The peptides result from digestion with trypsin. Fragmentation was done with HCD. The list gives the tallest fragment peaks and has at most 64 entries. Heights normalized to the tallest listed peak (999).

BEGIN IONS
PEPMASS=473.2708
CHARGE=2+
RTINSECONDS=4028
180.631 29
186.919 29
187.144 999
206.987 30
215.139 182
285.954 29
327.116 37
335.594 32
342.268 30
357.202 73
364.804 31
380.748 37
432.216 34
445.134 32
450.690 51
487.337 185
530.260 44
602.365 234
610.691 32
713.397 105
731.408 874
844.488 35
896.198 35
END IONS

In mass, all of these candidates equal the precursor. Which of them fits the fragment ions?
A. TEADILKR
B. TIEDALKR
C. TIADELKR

Option B, TIEDALKR. Matches (b and y ions) = 1 for A, 5 for B and 3 for C.

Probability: 0.99
Matched peaks:
187.14,a2
215.14,b2
357.20,y6-H2O^2
487.34,y4
602.37,y5
713.40,y6-H2O
731.41,y6
844.49,y7